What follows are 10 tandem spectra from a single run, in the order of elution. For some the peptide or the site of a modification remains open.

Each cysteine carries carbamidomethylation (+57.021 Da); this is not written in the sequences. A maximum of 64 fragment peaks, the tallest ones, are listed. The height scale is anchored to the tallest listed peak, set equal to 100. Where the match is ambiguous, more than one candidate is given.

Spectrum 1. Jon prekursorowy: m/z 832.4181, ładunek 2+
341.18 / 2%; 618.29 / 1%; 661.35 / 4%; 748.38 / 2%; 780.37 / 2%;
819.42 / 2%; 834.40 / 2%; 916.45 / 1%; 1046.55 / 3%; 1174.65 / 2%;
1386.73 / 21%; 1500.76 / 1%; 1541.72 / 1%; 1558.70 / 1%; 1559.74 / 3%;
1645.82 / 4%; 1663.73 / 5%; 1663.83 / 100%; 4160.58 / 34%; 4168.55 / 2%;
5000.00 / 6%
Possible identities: {"YNPDKGGLASPAGTTSK": "fairly high, 90%"}
Peaks accounted for:
341.18 / 2% "?"; 618.29 / 1% "b5"; 661.35 / 4% "y7"; 748.38 / 2% "y8"; 780.37 / 2% "?";
819.42 / 2% "y9"; 834.40 / 2% "?"; 916.45 / 1% "b9"; 1046.55 / 3% "y12"; 1174.65 / 2% "y13";
1386.73 / 21% "y15"; 1500.76 / 1% "y16"; 1541.72 / 1% "?"; 1558.70 / 1% "?"; 1559.74 / 3% "?";
1645.82 / 4% "?"; 1663.73 / 5% "?"; 1663.83 / 100% "precursor"; 4160.58 / 34% "?"; 4168.55 / 2% "?";
5000.00 / 6% "?"

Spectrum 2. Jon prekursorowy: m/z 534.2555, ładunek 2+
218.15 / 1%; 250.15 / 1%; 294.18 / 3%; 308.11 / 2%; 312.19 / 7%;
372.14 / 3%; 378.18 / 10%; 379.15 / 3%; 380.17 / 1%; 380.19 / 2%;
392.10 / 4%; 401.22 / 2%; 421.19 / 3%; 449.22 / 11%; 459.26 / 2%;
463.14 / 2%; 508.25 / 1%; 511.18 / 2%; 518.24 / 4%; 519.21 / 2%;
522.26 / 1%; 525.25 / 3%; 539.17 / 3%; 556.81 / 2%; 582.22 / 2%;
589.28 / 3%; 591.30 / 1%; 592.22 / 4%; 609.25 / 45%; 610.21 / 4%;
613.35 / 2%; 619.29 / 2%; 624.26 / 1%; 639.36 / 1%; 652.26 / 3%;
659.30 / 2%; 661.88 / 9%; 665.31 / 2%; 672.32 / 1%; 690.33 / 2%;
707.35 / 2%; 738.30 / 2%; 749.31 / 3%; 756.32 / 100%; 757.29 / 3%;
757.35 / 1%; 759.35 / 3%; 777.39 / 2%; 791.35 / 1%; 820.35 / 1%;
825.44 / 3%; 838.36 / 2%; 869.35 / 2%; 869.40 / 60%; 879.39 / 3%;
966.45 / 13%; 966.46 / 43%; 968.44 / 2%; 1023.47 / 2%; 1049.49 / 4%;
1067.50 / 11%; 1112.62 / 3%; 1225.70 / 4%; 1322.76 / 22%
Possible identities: {"TPLFCACAK": "high, 99%"}
Peaks accounted for:
218.15 / 1% "y2"; 250.15 / 1% "?"; 294.18 / 3% "b3-H2O"; 308.11 / 2% "int(FC)"; 312.19 / 7% "b3";
372.14 / 3% "?"; 378.18 / 10% "y3"; 379.15 / 3% "int(FCA)"; 380.17 / 1% "?"; 380.19 / 2% "?";
392.10 / 4% "int(CAC)"; 401.22 / 2% "?"; 421.19 / 3% "int(LFC)"; 449.22 / 11% "y4"; 459.26 / 2% "b4";
463.14 / 2% "int(CACA)"; 508.25 / 1% "?"; 511.18 / 2% "?"; 518.24 / 4% "int(PLFC)"; 519.21 / 2% "?";
522.26 / 1% "?"; 525.25 / 3% "precursor-H2O^2"; 539.17 / 3% "int(FCAC)"; 556.81 / 2% "?"; 582.22 / 2% "?";
589.28 / 3% "int(PLFCA)"; 591.30 / 1% "?"; 592.22 / 4% "y5-NH3"; 609.25 / 45% "y5"; 610.21 / 4% "?";
613.35 / 2% "?"; 619.29 / 2% "b5"; 624.26 / 1% "?"; 639.36 / 1% "?"; 652.26 / 3% "?";
659.30 / 2% "?"; 661.88 / 9% "?"; 665.31 / 2% "?"; 672.32 / 1% "b6-H2O"; 690.33 / 2% "b6";
707.35 / 2% "?"; 738.30 / 2% "?"; 749.31 / 3% "int(PLFCAC)"; 756.32 / 100% "y6"; 757.29 / 3% "?";
757.35 / 1% "?"; 759.35 / 3% "?"; 777.39 / 2% "?"; 791.35 / 1% "?"; 820.35 / 1% "?";
825.44 / 3% "?"; 838.36 / 2% "?"; 869.35 / 2% "?"; 869.40 / 60% "y7"; 879.39 / 3% "?";
966.45 / 13% "?"; 966.46 / 43% "y8"; 968.44 / 2% "?"; 1023.47 / 2% "?"; 1049.49 / 4% "?";
1067.50 / 11% "precursor"; 1112.62 / 3% "?"; 1225.70 / 4% "?"; 1322.76 / 22% "?"

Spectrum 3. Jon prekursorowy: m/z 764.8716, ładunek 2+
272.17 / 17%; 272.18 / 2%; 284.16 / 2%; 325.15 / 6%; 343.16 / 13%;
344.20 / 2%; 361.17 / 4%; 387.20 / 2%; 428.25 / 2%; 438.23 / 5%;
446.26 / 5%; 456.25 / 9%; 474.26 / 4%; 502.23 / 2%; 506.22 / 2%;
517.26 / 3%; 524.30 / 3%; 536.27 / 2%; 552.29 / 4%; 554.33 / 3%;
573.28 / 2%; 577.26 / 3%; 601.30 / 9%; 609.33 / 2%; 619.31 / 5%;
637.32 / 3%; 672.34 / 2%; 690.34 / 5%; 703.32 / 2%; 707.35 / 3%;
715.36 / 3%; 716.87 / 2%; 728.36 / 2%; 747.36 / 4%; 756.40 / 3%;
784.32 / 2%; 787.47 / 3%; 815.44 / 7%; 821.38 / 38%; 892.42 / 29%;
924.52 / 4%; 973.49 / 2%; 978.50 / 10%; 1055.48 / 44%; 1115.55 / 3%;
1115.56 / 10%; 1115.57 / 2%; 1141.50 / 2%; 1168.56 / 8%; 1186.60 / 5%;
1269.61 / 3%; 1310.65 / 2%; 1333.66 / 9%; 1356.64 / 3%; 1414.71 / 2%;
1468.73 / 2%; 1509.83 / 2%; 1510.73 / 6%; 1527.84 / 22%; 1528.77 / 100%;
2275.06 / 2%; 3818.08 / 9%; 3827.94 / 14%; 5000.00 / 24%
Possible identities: {"DCTDLHATLNQLK": "medium, 70%"}
Peaks accounted for:
272.17 / 17% "?"; 272.18 / 2% "?"; 284.16 / 2% "?"; 325.15 / 6% "?"; 343.16 / 13% "?";
344.20 / 2% "?"; 361.17 / 4% "?"; 387.20 / 2% "?"; 428.25 / 2% "?"; 438.23 / 5% "?";
446.26 / 5% "?"; 456.25 / 9% "?"; 474.26 / 4% "?"; 502.23 / 2% "?"; 506.22 / 2% "?";
517.26 / 3% "?"; 524.30 / 3% "?"; 536.27 / 2% "?"; 552.29 / 4% "?"; 554.33 / 3% "?";
573.28 / 2% "?"; 577.26 / 3% "?"; 601.30 / 9% "?"; 609.33 / 2% "?"; 619.31 / 5% "?";
637.32 / 3% "?"; 672.34 / 2% "?"; 690.34 / 5% "?"; 703.32 / 2% "?"; 707.35 / 3% "y12^2";
715.36 / 3% "?"; 716.87 / 2% "?"; 728.36 / 2% "?"; 747.36 / 4% "?"; 756.40 / 3% "?";
784.32 / 2% "?"; 787.47 / 3% "y7"; 815.44 / 7% "?"; 821.38 / 38% "?"; 892.42 / 29% "?";
924.52 / 4% "y8"; 973.49 / 2% "?"; 978.50 / 10% "?"; 1055.48 / 44% "?"; 1115.55 / 3% "?";
1115.56 / 10% "?"; 1115.57 / 2% "?"; 1141.50 / 2% "b10"; 1168.56 / 8% "?"; 1186.60 / 5% "?";
1269.61 / 3% "?"; 1310.65 / 2% "?"; 1333.66 / 9% "?"; 1356.64 / 3% "?"; 1414.71 / 2% "?";
1468.73 / 2% "?"; 1509.83 / 2% "?"; 1510.73 / 6% "?"; 1527.84 / 22% "?"; 1528.77 / 100% "?";
2275.06 / 2% "?"; 3818.08 / 9% "?"; 3827.94 / 14% "?"; 5000.00 / 24% "?"

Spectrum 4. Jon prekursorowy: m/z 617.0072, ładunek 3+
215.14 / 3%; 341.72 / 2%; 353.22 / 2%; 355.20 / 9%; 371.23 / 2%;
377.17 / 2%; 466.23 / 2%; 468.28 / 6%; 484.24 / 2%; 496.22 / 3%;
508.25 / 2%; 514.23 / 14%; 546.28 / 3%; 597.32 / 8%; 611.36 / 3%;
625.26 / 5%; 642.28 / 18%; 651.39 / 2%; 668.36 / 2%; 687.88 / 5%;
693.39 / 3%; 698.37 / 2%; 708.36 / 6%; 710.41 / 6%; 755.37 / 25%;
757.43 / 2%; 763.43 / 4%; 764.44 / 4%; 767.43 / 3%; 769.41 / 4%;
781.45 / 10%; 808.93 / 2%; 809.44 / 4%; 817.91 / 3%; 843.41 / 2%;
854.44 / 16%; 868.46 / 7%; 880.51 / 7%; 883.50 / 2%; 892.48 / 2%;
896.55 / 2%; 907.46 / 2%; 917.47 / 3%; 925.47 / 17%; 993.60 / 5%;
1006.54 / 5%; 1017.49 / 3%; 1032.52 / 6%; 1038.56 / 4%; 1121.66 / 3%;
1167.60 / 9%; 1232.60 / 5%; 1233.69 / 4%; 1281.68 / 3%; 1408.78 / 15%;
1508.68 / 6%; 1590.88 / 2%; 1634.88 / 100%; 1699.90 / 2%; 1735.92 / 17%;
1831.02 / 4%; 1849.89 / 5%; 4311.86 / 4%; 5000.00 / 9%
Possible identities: {"LTPEKIEIAVLQHDDK": "high, 99%"}
Peaks accounted for:
215.14 / 3% "b2"; 341.72 / 2% "?"; 353.22 / 2% "int(EKI-H2O)"; 355.20 / 9% "int(PEK)"; 371.23 / 2% "int(EKI)";
377.17 / 2% "y3"; 466.23 / 2% "?"; 468.28 / 6% "int(PEKI)"; 484.24 / 2% "?"; 496.22 / 3% "y4-H2O";
508.25 / 2% "?"; 514.23 / 14% "y4"; 546.28 / 3% "?"; 597.32 / 8% "int(PEKIE)"; 611.36 / 3% "?";
625.26 / 5% "y5-NH3"; 642.28 / 18% "y5"; 651.39 / 2% "?"; 668.36 / 2% "?"; 687.88 / 5% "?";
693.39 / 3% "?"; 698.37 / 2% "?"; 708.36 / 6% "?"; 710.41 / 6% "int(PEKIEI)"; 755.37 / 25% "y6";
757.43 / 2% "?"; 763.43 / 4% "?"; 764.44 / 4% "?"; 767.43 / 3% "?"; 769.41 / 4% "y13^2";
781.45 / 10% "?"; 808.93 / 2% "y14-H2O^2"; 809.44 / 4% "y14-H2O^2 isotope"; 817.91 / 3% "?"; 843.41 / 2% "?";
854.44 / 16% "y7"; 868.46 / 7% "y15^2"; 880.51 / 7% "?"; 883.50 / 2% "?"; 892.48 / 2% "?";
896.55 / 2% "?"; 907.46 / 2% "y8-H2O"; 917.47 / 3% "?"; 925.47 / 17% "y8"; 993.60 / 5% "?";
1006.54 / 5% "?"; 1017.49 / 3% "?"; 1032.52 / 6% "?"; 1038.56 / 4% "y9"; 1121.66 / 3% "?";
1167.60 / 9% "y10"; 1232.60 / 5% "?"; 1233.69 / 4% "?"; 1281.68 / 3% "?"; 1408.78 / 15% "y12";
1508.68 / 6% "?"; 1590.88 / 2% "?"; 1634.88 / 100% "y14"; 1699.90 / 2% "?"; 1735.92 / 17% "y15";
1831.02 / 4% "?"; 1849.89 / 5% "?"; 4311.86 / 4% "?"; 5000.00 / 9% "?"

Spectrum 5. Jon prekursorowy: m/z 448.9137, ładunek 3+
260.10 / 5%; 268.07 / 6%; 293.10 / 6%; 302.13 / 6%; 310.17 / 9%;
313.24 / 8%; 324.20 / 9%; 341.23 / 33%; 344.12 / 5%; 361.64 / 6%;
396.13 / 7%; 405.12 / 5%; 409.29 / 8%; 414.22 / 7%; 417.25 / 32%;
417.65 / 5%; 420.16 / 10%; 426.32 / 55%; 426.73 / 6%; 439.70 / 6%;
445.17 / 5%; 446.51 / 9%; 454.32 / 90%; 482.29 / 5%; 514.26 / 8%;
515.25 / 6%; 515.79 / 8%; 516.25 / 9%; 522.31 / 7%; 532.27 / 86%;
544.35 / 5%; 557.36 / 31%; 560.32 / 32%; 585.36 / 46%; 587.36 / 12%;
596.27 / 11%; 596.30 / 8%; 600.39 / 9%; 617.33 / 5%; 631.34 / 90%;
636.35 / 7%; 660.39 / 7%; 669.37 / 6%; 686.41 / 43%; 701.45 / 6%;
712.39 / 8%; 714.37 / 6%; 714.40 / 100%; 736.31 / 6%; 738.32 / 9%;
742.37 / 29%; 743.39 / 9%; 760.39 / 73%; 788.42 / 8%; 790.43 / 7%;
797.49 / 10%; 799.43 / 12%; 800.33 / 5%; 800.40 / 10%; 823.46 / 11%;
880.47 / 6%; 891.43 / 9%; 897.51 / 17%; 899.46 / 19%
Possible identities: {"RIAIMEVDLER": "high, 99%"}
Peaks accounted for:
260.10 / 5% "?"; 268.07 / 6% "?"; 293.10 / 6% "?"; 302.13 / 6% "?"; 310.17 / 9% "?";
313.24 / 8% "a3"; 324.20 / 9% "b3-NH3"; 341.23 / 33% "b3"; 344.12 / 5% "?"; 361.64 / 6% "?";
396.13 / 7% "?"; 405.12 / 5% "?"; 409.29 / 8% "?"; 414.22 / 7% "?"; 417.25 / 32% "y3";
417.65 / 5% "?"; 420.16 / 10% "?"; 426.32 / 55% "a4"; 426.73 / 6% "?"; 439.70 / 6% "?";
445.17 / 5% "?"; 446.51 / 9% "?"; 454.32 / 90% "b4"; 482.29 / 5% "?"; 514.26 / 8% "y4-H2O";
515.25 / 6% "y4-NH3"; 515.79 / 8% "?"; 516.25 / 9% "?"; 522.31 / 7% "?"; 532.27 / 86% "y4";
544.35 / 5% "?"; 557.36 / 31% "a5"; 560.32 / 32% "?"; 585.36 / 46% "b5"; 587.36 / 12% "?";
596.27 / 11% "?"; 596.30 / 8% "?"; 600.39 / 9% "?"; 617.33 / 5% "?"; 631.34 / 90% "y5";
636.35 / 7% "?"; 660.39 / 7% "?"; 669.37 / 6% "?"; 686.41 / 43% "a6"; 701.45 / 6% "?";
712.39 / 8% "?"; 714.37 / 6% "?"; 714.40 / 100% "b6"; 736.31 / 6% "?"; 738.32 / 9% "?";
742.37 / 29% "y6-H2O"; 743.39 / 9% "?"; 760.39 / 73% "y6"; 788.42 / 8% "?"; 790.43 / 7% "?";
797.49 / 10% "?"; 799.43 / 12% "?"; 800.33 / 5% "?"; 800.40 / 10% "?"; 823.46 / 11% "?";
880.47 / 6% "?"; 891.43 / 9% "y7"; 897.51 / 17% "?"; 899.46 / 19% "?"

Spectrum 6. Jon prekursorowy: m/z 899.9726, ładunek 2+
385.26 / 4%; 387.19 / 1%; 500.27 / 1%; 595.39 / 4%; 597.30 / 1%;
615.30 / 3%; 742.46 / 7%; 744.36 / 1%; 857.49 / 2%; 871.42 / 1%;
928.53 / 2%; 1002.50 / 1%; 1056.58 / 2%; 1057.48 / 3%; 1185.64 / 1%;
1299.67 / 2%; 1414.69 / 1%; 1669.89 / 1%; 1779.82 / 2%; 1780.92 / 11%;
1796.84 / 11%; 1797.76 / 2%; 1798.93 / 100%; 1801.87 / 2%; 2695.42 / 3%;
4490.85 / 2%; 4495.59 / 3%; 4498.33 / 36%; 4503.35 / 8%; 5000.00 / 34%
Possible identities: {"EKEIDQQADFPIPIR": "fairly high, 90%"}
Peaks accounted for:
385.26 / 4% "y3"; 387.19 / 1% "b3"; 500.27 / 1% "b4"; 595.39 / 4% "y5"; 597.30 / 1% "?";
615.30 / 3% "b5"; 742.46 / 7% "y6"; 744.36 / 1% "?"; 857.49 / 2% "y7"; 871.42 / 1% "b7";
928.53 / 2% "y8"; 1002.50 / 1% "?"; 1056.58 / 2% "y9"; 1057.48 / 3% "b9"; 1185.64 / 1% "?";
1299.67 / 2% "y11"; 1414.69 / 1% "b12"; 1669.89 / 1% "y14"; 1779.82 / 2% "?"; 1780.92 / 11% "?";
1796.84 / 11% "?"; 1797.76 / 2% "?"; 1798.93 / 100% "precursor"; 1801.87 / 2% "?"; 2695.42 / 3% "?";
4490.85 / 2% "?"; 4495.59 / 3% "?"; 4498.33 / 36% "?"; 4503.35 / 8% "?"; 5000.00 / 34% "?"

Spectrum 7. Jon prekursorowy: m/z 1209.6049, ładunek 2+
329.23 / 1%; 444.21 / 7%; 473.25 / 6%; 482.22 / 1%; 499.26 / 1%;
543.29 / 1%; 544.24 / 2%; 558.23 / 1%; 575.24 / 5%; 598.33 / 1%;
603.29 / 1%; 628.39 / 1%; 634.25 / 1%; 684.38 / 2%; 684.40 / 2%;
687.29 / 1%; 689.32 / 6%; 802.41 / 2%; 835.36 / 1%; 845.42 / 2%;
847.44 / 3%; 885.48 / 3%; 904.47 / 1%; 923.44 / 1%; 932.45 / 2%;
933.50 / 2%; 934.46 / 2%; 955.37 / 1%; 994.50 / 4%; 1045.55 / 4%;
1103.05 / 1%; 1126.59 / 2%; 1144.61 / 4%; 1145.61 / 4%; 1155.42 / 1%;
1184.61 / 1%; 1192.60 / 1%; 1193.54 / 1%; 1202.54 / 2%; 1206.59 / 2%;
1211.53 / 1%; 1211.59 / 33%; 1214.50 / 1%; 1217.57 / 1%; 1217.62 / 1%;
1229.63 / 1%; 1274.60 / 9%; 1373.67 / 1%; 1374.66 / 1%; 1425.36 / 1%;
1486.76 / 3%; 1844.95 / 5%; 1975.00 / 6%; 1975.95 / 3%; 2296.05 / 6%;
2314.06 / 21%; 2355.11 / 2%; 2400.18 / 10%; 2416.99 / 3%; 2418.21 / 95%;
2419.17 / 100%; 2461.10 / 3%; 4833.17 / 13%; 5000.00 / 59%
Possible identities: {"NITDMPFILVGTQDAISESNPR": "fairly high, 90%"}
Peaks accounted for:
329.23 / 1% "?"; 444.21 / 7% "b4"; 473.25 / 6% "y4"; 482.22 / 1% "?"; 499.26 / 1% "?";
543.29 / 1% "?"; 544.24 / 2% "?"; 558.23 / 1% "b5-NH3"; 575.24 / 5% "b5"; 598.33 / 1% "?";
603.29 / 1% "?"; 628.39 / 1% "?"; 634.25 / 1% "?"; 684.38 / 2% "?"; 684.40 / 2% "?";
687.29 / 1% "?"; 689.32 / 6% "y6"; 802.41 / 2% "y7"; 835.36 / 1% "?"; 845.42 / 2% "?";
847.44 / 3% "?"; 885.48 / 3% "?"; 904.47 / 1% "?"; 923.44 / 1% "?"; 932.45 / 2% "b8";
933.50 / 2% "?"; 934.46 / 2% "?"; 955.37 / 1% "?"; 994.50 / 4% "?"; 1045.55 / 4% "b9";
1103.05 / 1% "?"; 1126.59 / 2% "b10-H2O"; 1144.61 / 4% "b10"; 1145.61 / 4% "b10 isotope"; 1155.42 / 1% "?";
1184.61 / 1% "b11-NH3"; 1192.60 / 1% "?"; 1193.54 / 1% "?"; 1202.54 / 2% "?"; 1206.59 / 2% "?";
1211.53 / 1% "?"; 1211.59 / 33% "?"; 1214.50 / 1% "?"; 1217.57 / 1% "y11"; 1217.62 / 1% "?";
1229.63 / 1% "?"; 1274.60 / 9% "y12"; 1373.67 / 1% "y13"; 1374.66 / 1% "y13 isotope"; 1425.36 / 1% "?";
1486.76 / 3% "y14"; 1844.95 / 5% "?"; 1975.00 / 6% "y18"; 1975.95 / 3% "?"; 2296.05 / 6% "?";
2314.06 / 21% "?"; 2355.11 / 2% "?"; 2400.18 / 10% "?"; 2416.99 / 3% "?"; 2418.21 / 95% "precursor";
2419.17 / 100% "?"; 2461.10 / 3% "?"; 4833.17 / 13% "?"; 5000.00 / 59% "?"

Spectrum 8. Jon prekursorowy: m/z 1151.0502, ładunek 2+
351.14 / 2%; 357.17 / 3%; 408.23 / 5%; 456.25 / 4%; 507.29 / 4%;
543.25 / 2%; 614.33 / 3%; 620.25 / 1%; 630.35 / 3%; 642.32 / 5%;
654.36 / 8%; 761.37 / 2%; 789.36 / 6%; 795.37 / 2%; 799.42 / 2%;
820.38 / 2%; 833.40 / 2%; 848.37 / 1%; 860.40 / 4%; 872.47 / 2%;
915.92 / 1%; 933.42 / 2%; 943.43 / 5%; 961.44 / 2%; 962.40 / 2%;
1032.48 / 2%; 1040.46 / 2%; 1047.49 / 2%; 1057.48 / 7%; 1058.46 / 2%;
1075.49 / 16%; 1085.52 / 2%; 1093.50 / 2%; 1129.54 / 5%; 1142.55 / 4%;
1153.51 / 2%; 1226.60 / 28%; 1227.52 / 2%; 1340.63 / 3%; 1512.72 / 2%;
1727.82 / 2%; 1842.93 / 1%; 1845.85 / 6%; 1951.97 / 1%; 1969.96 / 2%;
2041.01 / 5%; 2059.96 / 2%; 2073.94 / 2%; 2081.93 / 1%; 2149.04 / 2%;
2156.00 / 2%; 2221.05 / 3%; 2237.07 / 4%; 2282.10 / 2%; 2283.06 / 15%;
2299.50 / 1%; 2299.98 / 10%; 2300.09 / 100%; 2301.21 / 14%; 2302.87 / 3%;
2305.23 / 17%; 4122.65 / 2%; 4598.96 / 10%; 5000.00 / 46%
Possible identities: {"INEVWM[Oxidation]ATNPPCFAFVNFK": "high, 99%"}
Peaks accounted for:
351.14 / 2% "?"; 357.17 / 3% "b3"; 408.23 / 5% "y3"; 456.25 / 4% "b4"; 507.29 / 4% "y4";
543.25 / 2% "?"; 614.33 / 3% "a5"; 620.25 / 1% "?"; 630.35 / 3% "?"; 642.32 / 5% "b5";
654.36 / 8% "y5"; 761.37 / 2% "?"; 789.36 / 6% "b6"; 795.37 / 2% "?"; 799.42 / 2% "?";
820.38 / 2% "?"; 833.40 / 2% "?"; 848.37 / 1% "?"; 860.40 / 4% "b7"; 872.47 / 2% "y7";
915.92 / 1% "?"; 933.42 / 2% "?"; 943.43 / 5% "b8-H2O"; 961.44 / 2% "b8"; 962.40 / 2% "?";
1032.48 / 2% "y8"; 1040.46 / 2% "?"; 1047.49 / 2% "a9"; 1057.48 / 7% "b9-H2O"; 1058.46 / 2% "b9-NH3";
1075.49 / 16% "b9"; 1085.52 / 2% "y18-H2O^2"; 1093.50 / 2% "?"; 1129.54 / 5% "y9"; 1142.55 / 4% "precursor-NH3^2";
1153.51 / 2% "?"; 1226.60 / 28% "y10"; 1227.52 / 2% "?"; 1340.63 / 3% "y11"; 1512.72 / 2% "y13";
1727.82 / 2% "?"; 1842.93 / 1% "?"; 1845.85 / 6% "y15"; 1951.97 / 1% "?"; 1969.96 / 2% "?";
2041.01 / 5% "?"; 2059.96 / 2% "?"; 2073.94 / 2% "y17"; 2081.93 / 1% "?"; 2149.04 / 2% "?";
2156.00 / 2% "?"; 2221.05 / 3% "?"; 2237.07 / 4% "?"; 2282.10 / 2% "?"; 2283.06 / 15% "?";
2299.50 / 1% "?"; 2299.98 / 10% "?"; 2300.09 / 100% "?"; 2301.21 / 14% "?"; 2302.87 / 3% "?";
2305.23 / 17% "?"; 4122.65 / 2% "?"; 4598.96 / 10% "?"; 5000.00 / 46% "?"

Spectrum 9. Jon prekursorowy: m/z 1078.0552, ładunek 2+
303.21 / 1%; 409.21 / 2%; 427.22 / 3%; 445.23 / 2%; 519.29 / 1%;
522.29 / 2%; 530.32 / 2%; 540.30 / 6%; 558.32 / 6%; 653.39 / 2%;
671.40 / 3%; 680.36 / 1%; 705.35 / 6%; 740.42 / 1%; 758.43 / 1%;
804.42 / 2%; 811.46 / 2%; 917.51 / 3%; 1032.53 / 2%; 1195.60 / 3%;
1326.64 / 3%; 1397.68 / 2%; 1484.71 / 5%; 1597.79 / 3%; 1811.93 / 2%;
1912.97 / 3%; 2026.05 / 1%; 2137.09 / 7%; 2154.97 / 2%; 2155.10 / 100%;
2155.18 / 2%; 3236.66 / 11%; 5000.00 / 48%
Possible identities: {"ELTTLISAMYDLVGETDRK": "high, 99%"}
Peaks accounted for:
303.21 / 1% "y2"; 409.21 / 2% "?"; 427.22 / 3% "b4-H2O"; 445.23 / 2% "b4"; 519.29 / 1% "y4";
522.29 / 2% "?"; 530.32 / 2% "a5"; 540.30 / 6% "b5-H2O"; 558.32 / 6% "b5"; 653.39 / 2% "b6-H2O";
671.40 / 3% "b6"; 680.36 / 1% "?"; 705.35 / 6% "y6"; 740.42 / 1% "b7-H2O"; 758.43 / 1% "b7";
804.42 / 2% "y7"; 811.46 / 2% "b8-H2O"; 917.51 / 3% "y8"; 1032.53 / 2% "y9"; 1195.60 / 3% "y10";
1326.64 / 3% "y11"; 1397.68 / 2% "y12"; 1484.71 / 5% "y13"; 1597.79 / 3% "y14"; 1811.93 / 2% "y16";
1912.97 / 3% "y17"; 2026.05 / 1% "y18"; 2137.09 / 7% "?"; 2154.97 / 2% "?"; 2155.10 / 100% "precursor";
2155.18 / 2% "?"; 3236.66 / 11% "?"; 5000.00 / 48% "?"

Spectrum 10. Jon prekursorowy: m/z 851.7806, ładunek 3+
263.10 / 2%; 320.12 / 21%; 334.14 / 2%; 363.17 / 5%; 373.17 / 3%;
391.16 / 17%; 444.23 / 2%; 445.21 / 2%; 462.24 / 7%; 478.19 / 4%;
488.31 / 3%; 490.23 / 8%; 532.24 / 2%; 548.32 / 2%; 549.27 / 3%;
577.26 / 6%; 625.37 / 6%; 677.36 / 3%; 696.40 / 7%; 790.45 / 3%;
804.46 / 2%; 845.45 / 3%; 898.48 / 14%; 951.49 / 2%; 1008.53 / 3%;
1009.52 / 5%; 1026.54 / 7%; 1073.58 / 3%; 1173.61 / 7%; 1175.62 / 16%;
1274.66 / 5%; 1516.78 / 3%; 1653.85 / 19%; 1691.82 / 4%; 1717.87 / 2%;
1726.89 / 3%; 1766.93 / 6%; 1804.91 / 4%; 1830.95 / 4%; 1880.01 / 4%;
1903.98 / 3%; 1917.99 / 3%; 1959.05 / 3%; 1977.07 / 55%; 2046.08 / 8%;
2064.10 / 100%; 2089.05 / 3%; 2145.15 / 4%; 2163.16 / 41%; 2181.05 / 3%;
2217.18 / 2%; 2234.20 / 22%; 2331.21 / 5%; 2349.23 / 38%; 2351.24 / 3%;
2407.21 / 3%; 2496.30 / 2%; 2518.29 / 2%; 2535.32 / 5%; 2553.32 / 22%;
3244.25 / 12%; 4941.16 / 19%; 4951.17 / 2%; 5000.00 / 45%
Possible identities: {"GFDAVSPLLHELTFQAMAHDLLK": "high, 99%"}
Peaks accounted for:
263.10 / 2% "int(FD)"; 320.12 / 21% "b3"; 334.14 / 2% "int(FDA)"; 363.17 / 5% "a4"; 373.17 / 3% "int(DAVS)";
391.16 / 17% "b4"; 444.23 / 2% "?"; 445.21 / 2% "?"; 462.24 / 7% "a5"; 478.19 / 4% "?";
488.31 / 3% "y4"; 490.23 / 8% "b5"; 532.24 / 2% "?"; 548.32 / 2% "?"; 549.27 / 3% "a6";
577.26 / 6% "b6"; 625.37 / 6% "y5"; 677.36 / 3% "?"; 696.40 / 7% "y6"; 790.45 / 3% "?";
804.46 / 2% "?"; 845.45 / 3% "?"; 898.48 / 14% "y8"; 951.49 / 2% "?"; 1008.53 / 3% "y9-H2O";
1009.52 / 5% "y9-NH3"; 1026.54 / 7% "y9"; 1073.58 / 3% "y19-NH3^2"; 1173.61 / 7% "y10"; 1175.62 / 16% "?";
1274.66 / 5% "y11"; 1516.78 / 3% "y13"; 1653.85 / 19% "y14"; 1691.82 / 4% "?"; 1717.87 / 2% "?";
1726.89 / 3% "b16"; 1766.93 / 6% "y15"; 1804.91 / 4% "?"; 1830.95 / 4% "?"; 1880.01 / 4% "y16";
1903.98 / 3% "?"; 1917.99 / 3% "?"; 1959.05 / 3% "y17-H2O"; 1977.07 / 55% "y17"; 2046.08 / 8% "y18-H2O";
2064.10 / 100% "y18"; 2089.05 / 3% "?"; 2145.15 / 4% "y19-H2O"; 2163.16 / 41% "y19"; 2181.05 / 3% "b20";
2217.18 / 2% "y20-NH3"; 2234.20 / 22% "y20"; 2331.21 / 5% "y21-H2O"; 2349.23 / 38% "y21"; 2351.24 / 3% "?";
2407.21 / 3% "b22"; 2496.30 / 2% "y22"; 2518.29 / 2% "?"; 2535.32 / 5% "?"; 2553.32 / 22% "precursor";
3244.25 / 12% "?"; 4941.16 / 19% "?"; 4951.17 / 2% "?"; 5000.00 / 45% "?"

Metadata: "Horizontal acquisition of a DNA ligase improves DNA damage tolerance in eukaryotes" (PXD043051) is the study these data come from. The sample derives from Adineta vaga. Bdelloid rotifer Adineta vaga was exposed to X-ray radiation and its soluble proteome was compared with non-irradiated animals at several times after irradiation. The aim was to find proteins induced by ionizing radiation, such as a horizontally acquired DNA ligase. The sample: material: whole animal soluble protein extract. Proteolytic enzyme: trypsin. Instrument: timsTOF Pro.